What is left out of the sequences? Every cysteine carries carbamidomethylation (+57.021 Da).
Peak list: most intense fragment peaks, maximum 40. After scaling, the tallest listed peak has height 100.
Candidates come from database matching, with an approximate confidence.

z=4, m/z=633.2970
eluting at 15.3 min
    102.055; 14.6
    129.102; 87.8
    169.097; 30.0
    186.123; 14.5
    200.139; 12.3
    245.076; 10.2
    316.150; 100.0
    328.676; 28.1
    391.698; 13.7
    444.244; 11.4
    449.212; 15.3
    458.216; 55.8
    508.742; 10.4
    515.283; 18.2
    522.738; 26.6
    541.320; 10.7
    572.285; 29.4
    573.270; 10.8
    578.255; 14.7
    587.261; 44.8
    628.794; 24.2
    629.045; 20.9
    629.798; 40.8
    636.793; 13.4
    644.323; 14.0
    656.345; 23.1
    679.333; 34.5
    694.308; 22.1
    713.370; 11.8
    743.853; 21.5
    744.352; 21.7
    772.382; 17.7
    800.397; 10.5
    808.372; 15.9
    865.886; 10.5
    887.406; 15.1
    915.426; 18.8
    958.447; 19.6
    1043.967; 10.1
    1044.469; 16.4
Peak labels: 316.150: y3+; 444.244: y4+; 515.283: y5+; 644.323: y6+; 772.382: y8+; 887.406: y9+; 958.447: y10+; 572.285: y12++; 629.798: y13++; 679.333: y14++; 743.853: y15++; 808.372: y16++; 865.886: y17++; 541.320: b6+; 656.345: b7+; 328.676: b7++; 713.370: b8+; 800.397: b9+; 915.426: b10+; 458.216: b10++; 1044.469: b11+; 522.738: b11++; 587.261: b12++; 636.793: b13++; 694.308: b14++; 1043.967: b22++; 391.698: b9-H2O++; 449.212: b10-H2O++; 578.255: b12-H2O++; 628.794: precursor-H2O++++; 629.045: precursor-NH3++++; 169.097: internal-PA; 186.123: internal-KG; 200.139: internal-KA; 245.076: internal-DE; 102.055: immonium E; 744.352: y15++ isotope
Proposed peptides:
  ARKGAGDGSDEEVDGKADGAEAKPAE (99%)
Mods: none
Elemental formula: C101H164N32O44
Calculated mass: 2529.1579 Da
Cleavages seen: 16 of 25
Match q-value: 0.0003
Protein match: Myosin-9 (MYH9, P35579)
Residues the ladder does not order: A1-G6, G15-K16, G19-A20, P24-E26

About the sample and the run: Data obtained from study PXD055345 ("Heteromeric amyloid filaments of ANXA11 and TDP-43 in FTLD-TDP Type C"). Sample species: Homo sapiens. Recorded for this sample: material: prefrontal cortex, sarkosyl-insoluble filament extract; clinical group: FTLD-TDP type C; extract: sarkosyl-insoluble, chymotrypsin digest; fraction: 1. The sample was digested using chymotrypsin. Mass spectrometer: Q Exactive Plus. Fragmentation method: HCD.